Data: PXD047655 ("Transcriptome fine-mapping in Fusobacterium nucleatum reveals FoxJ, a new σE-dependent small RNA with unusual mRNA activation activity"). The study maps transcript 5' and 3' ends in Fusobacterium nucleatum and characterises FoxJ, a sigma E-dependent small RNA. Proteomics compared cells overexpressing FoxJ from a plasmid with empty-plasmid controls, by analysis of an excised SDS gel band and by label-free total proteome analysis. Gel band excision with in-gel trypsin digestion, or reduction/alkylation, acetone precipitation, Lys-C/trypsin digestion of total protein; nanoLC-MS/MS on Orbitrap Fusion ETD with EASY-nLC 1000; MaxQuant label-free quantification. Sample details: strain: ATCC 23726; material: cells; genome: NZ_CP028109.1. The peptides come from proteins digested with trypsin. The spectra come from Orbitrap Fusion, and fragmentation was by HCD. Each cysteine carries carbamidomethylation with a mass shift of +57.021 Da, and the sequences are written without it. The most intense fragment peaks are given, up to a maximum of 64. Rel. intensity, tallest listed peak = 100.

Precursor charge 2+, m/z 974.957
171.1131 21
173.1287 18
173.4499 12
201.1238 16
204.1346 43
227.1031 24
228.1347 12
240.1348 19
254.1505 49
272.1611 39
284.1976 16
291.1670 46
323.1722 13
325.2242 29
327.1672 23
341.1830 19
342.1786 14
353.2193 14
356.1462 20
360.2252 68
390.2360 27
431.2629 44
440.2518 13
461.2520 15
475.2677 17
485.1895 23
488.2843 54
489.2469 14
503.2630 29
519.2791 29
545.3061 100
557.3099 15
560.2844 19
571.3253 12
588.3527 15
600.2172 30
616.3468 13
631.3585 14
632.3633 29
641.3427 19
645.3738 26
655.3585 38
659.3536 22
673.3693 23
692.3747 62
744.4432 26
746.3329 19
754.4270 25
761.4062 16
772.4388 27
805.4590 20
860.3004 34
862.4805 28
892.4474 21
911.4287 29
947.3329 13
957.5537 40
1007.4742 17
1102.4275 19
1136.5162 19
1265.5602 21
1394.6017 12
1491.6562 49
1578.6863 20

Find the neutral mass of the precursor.
1947.899 Da, obtained as 2 × (m/z − 1.00728).

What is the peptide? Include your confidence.
IGTVSPEEEDMEIEVSGK
Estimated confidence: 99%
Other contenders: none

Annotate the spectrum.
ion	m/z
y2	204.13
y3	291.17
y4	390.24
y5	519.28
y6	632.36
y7	761.41
y8	892.45
y9	1007.47
y10	1136.52
y11	1265.56
y12	1394.60
y13	1491.66
y13++	746.33
y14	1578.69
b2	171.11
b3	272.16
b3-H2O	254.15
b4-H2O	353.22
b5-H2O	440.25
internal PEE	356.15
internal PEEE	485.19
internal PEEED	600.22

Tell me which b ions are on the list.
b2 and b3.

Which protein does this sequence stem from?
Cell shape-determining protein MreB (ppx, D5RDX3), residues 226 to 243.

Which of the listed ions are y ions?
y2, y3, y4, y5, y6, y7, y8, y9, y10, y11, y12, y13 and y14.

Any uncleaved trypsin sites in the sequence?
No.